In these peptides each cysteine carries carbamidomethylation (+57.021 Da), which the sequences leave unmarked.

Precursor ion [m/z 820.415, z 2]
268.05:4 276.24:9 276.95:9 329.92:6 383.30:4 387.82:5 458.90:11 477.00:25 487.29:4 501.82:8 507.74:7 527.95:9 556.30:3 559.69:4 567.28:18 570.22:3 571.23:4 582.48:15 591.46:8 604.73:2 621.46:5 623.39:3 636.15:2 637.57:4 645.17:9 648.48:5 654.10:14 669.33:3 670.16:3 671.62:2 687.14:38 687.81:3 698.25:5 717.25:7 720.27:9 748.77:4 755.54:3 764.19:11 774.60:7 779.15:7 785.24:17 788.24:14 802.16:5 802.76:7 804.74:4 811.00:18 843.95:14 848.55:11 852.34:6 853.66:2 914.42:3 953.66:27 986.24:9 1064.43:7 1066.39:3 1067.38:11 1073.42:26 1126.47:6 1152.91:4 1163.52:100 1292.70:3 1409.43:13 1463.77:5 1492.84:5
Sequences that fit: {"AEFEPITPTSPPPEK": 0.99}
Calculated monoisotopic mass: 1638.8141 Da
Share of listed intensity explained: 57%
Cleavages seen: 10 of 14
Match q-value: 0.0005
Source protein: Os08g0374000 protein (Os08g0374000, A3BSK1)
Location: 118-132
Organism: Oryza sativa
Observed mass: 1638.815 Da
Peaks accounted for: 276.24 = y2; 329.92 = b3-H2O; 458.90 = b4-H2O; 477.00 = b4; 556.30 = b5-H2O; 567.28 = y5; 582.48 = y11²⁺; 636.15 = y6-H2O; 654.10 = y6; 669.33 = b6-H2O; 687.14 = b6; 720.27 = y13²⁺; 785.24 = y14²⁺; 788.24 = b7; 852.34 = y8; 953.66 = y9; 986.24 = b9; 1066.39 = y10; 1073.42 = b10; 1163.52 = y11; 1292.70 = y12

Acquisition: Organism(s): Oryza sativa. Conditions of this sample: material: undifferentiated cultured cells; extract: tryptic digest; fraction: SCX fraction 1. Peptides were produced with trypsin as the protease. Acquisition instrument: LTQ Orbitrap. Fragment tolerance: 0.5 m/z.